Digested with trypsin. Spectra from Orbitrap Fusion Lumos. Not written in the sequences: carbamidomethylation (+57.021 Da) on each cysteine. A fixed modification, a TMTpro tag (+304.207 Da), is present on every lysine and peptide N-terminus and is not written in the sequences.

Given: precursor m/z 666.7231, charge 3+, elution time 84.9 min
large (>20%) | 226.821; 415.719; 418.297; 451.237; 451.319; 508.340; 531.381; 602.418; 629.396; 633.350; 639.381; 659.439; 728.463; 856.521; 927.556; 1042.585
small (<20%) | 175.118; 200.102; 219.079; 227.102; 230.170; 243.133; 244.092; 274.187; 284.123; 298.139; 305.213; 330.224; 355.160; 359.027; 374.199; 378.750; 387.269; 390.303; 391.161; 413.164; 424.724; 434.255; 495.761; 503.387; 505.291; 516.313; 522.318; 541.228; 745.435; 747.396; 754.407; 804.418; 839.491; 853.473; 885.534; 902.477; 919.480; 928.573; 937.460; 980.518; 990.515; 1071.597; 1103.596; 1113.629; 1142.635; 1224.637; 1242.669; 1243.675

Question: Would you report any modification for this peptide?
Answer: No, nothing to report.

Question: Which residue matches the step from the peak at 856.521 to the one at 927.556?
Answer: The gap amounts to 71.035; the matching residue is alanine (A) at residue mass 71.037.

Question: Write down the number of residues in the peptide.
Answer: Peptide length = 16 residues.

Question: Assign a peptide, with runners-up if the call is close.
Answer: LIAGPEADAQVIELVR - confident

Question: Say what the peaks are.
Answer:
175.12 y1
200.10 internal AQ
227.10 internal PE
243.13 internal IE
274.19 y2
284.12 internal GPE
298.14 internal PEA
305.21 intact tag
355.16 internal AGPE
387.27 y3
390.30 a1
413.16 internal PEAD
418.30 b1
503.39 a2
516.31 y4
531.38 b2
602.42 b3
629.40 y5
659.44 b4
728.46 y6
839.49 y7-NH3
856.52 y7
885.53 b6
927.56 y8
1042.59 y9
1071.60 b8
1113.63 y10
1142.64 b9
1242.67 y11
1243.68 y11 iso1
Probable co-eluting peptide: EAQNTAALLTTFNEVDMGK (4+, m/z 666.11): y1 451.32, b2 505.29, y2 508.34, b3 633.35, y3 639.38, b4 747.40, y4 754.41, y5 853.47, b6 919.48, b7 990.52, b8 1103.60